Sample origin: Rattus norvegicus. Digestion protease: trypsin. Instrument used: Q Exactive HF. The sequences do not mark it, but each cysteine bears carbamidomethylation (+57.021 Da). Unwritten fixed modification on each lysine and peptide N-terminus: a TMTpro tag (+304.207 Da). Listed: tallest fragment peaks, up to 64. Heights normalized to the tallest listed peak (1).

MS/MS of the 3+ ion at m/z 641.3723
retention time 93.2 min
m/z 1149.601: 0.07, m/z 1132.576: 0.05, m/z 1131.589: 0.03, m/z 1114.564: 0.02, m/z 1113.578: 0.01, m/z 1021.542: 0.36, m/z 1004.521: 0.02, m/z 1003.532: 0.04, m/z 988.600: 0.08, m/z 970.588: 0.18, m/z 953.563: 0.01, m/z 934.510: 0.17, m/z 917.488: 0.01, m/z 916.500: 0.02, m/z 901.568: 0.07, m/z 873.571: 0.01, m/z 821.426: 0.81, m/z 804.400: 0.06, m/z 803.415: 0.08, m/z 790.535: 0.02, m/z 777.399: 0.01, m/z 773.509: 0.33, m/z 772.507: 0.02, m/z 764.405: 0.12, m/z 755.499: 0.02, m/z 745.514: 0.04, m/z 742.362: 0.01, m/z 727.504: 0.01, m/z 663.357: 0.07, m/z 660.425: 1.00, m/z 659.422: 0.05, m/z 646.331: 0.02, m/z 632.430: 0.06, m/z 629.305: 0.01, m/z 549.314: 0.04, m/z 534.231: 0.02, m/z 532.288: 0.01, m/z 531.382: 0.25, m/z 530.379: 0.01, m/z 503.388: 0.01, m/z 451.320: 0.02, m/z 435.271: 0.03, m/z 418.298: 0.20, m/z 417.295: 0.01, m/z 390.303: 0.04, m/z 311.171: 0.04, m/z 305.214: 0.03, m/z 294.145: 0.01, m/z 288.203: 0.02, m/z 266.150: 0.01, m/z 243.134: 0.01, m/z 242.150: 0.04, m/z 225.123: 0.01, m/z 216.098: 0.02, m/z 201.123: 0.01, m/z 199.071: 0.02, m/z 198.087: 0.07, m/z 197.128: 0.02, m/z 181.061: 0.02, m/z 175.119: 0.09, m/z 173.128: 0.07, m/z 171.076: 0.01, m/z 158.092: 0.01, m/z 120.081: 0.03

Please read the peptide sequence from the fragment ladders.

Neutral precursor mass: 1921.095 Da, from m/z 641.3723 at charge 3+.

y ions read from the C-terminal end; the starting point is water plus a proton (19.018):
y1 175.119: +156.101 = R
y2 288.203: +113.084 = L/I
y3 435.271: +147.068 = F
y4 549.314: +114.043 = N
y5 663.357: +114.043 = N
y6 764.405: +101.048 = T
y7 821.426: +57.021 = G
y8 934.510: +113.084 = L/I
y9 1021.542: +87.032 = S
y10 1149.601: +128.059 = Q
Delta mass, final y ion to intact peptide (MH+): 772.50 = a gap, left open

For the b series, read from the N-terminus and start from a proton (1.007):
b1 418.298: +417.291 = L/I with the terminal +304.21
b2 531.382: +113.084 = L/I
b3 660.425: +129.043 = E
b4 773.509: +113.084 = L/I
b5 901.568: +128.059 = Q
b6 988.600: +87.032 = S

Peptide match LLELQSIGTNNFLR; calc. mass 1921.096 Da. The steps do not tell L from I, so the letters chosen there are not shown by the ladders.

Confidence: 99%
Identified fragments:
175.12: y1
288.20: y2
435.27: y3
549.31: y4
663.36: y5
764.41: y6
821.43: y7
934.51: y8
1021.54: y9
1149.60: y10
418.30: b1
531.38: b2
660.43: b3
773.51: b4
901.57: b5
988.60: b6
158.09: y1-NH3
532.29: y4-NH3
646.33: y5-NH3
803.42: y7-H2O
804.40: y7-NH3
916.50: y8-H2O
917.49: y8-NH3
1003.53: y9-H2O
1004.52: y9-NH3
1131.59: y10-H2O
1132.58: y10-NH3
755.50: b4-H2O
970.59: b6-H2O
390.30: a1
503.39: a2
632.43: a3
745.51: a4
873.57: a5
173.13: internal SI-CO
198.09: internal QS-H2O
201.12: internal SI
216.10: internal QS
225.12: internal LE-H2O
242.15: internal LQ
243.13: internal LE
120.08: imm(F)
305.21: tag ion